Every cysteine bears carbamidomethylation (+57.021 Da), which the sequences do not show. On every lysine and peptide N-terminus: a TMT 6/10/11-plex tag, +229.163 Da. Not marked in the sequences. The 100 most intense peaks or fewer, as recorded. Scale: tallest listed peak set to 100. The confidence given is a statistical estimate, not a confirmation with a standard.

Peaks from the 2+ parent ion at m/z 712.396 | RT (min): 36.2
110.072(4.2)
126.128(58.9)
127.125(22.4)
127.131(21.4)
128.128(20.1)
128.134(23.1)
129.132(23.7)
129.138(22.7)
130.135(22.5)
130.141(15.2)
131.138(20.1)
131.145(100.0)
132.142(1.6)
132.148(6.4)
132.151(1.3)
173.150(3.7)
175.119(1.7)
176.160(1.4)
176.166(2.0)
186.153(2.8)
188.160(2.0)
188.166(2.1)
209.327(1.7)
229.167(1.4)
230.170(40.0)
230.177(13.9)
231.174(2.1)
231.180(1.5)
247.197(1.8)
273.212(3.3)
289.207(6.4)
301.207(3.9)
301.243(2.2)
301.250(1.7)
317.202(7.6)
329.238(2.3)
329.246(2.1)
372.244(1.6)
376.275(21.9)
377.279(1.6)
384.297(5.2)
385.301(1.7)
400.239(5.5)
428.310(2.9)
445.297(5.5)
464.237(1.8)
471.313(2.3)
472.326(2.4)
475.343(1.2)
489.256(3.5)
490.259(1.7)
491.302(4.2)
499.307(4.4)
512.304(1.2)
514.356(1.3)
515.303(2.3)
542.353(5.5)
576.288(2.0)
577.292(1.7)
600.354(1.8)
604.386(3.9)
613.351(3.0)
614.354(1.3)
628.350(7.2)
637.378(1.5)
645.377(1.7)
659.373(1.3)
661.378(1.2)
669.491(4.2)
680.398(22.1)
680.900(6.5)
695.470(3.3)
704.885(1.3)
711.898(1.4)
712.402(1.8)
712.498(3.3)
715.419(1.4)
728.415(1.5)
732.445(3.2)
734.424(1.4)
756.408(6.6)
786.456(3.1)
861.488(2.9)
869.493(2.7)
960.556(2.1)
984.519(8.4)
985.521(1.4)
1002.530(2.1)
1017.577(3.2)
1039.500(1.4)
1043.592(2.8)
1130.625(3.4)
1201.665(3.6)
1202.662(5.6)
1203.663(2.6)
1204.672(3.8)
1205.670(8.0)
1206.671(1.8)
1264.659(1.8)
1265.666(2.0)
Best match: SM[Oxidation]VEQLDK
Confidence in the match: high
Elemental formula: C55[13C]8H108N12[15N]2O20S | Species: Homo sapiens
Peak identities:
126.128 → reporter
127.125 → reporter
127.131 → reporter
128.128 → reporter
128.134 → reporter
129.132 → reporter
129.138 → reporter
130.135 → reporter
130.141 → reporter
131.138 → reporter
131.145 → reporter
132.142 → reporter isotope
132.148 → reporter isotope
230.170 → cleaved tag
231.174 → cleaved tag isotope
289.207 → a1
317.202 → b1
376.275 → y1
377.279 → y1 isotope
400.239 → b2-CH4SO
464.237 → b2
491.302 → y2
499.307 → b3-CH4SO
604.386 → y3
628.350 → b4-CH4SO
680.398 → prec-CH4SO++
680.900 → prec-CH4SO++ isotope
712.402 → prec++
715.419 → y4-NH3
732.445 → y4
756.408 → b5-CH4SO
861.488 → y5
869.493 → b6-CH4SO
960.556 → y6
984.519 → b7-CH4SO
985.521 → b7-CH4SO isotope
1043.592 → y7-CH4SO

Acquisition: Organism: Homo sapiens. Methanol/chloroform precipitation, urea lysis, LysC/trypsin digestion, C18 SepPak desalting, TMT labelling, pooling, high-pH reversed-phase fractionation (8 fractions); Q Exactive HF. enzyme=trypsin. Acquisition: HCD on Q Exactive HF.